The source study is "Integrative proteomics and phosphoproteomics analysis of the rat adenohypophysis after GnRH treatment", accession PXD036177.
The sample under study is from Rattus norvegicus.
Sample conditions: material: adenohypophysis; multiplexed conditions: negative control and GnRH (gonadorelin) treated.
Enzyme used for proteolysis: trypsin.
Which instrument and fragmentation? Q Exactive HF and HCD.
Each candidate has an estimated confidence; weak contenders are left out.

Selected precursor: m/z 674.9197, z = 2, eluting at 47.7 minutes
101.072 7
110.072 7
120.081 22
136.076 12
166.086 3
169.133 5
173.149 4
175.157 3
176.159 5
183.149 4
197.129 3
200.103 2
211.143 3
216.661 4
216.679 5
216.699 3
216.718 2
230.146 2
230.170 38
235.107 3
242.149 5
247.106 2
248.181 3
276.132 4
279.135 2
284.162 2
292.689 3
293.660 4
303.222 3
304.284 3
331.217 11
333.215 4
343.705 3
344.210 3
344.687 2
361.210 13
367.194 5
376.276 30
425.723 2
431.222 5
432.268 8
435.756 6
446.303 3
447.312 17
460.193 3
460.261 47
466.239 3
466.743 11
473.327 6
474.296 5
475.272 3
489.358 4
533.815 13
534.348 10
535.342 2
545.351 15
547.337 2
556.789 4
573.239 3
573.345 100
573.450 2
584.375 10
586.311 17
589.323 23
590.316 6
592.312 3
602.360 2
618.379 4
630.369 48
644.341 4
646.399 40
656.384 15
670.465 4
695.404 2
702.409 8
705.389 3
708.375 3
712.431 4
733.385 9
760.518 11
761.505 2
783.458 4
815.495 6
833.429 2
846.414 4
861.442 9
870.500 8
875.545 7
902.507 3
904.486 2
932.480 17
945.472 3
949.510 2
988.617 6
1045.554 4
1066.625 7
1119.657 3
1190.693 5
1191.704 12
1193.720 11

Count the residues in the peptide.
A total of 8 residues.

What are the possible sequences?
(tmt)-MIDILSAK(tmt), 0.99

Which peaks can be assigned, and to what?
230.170 [intact tag], 333.215 [a1], 361.210 [b1], 376.276 [y1], 446.303 [a2], 447.312 [y2], 474.296 [b2], 534.348 [y3], 589.323 [b3], 702.409 [b4], 760.518 [y5], 815.495 [b5], 875.545 [y6], 902.507 [b6], 988.617 [y7]

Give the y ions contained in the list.
y1, y2, y3, y5, y6 and y7.

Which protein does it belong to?
Thyroid hormone receptor interactor 11 (Trip11, A0A8I5ZKA2), residues 1082 to 1089 (not unique: other genes encoding it, 1).

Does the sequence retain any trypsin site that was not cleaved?
It has none.

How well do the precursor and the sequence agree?
Theoretical m/z 674.9174; mass error +3.5 ppm.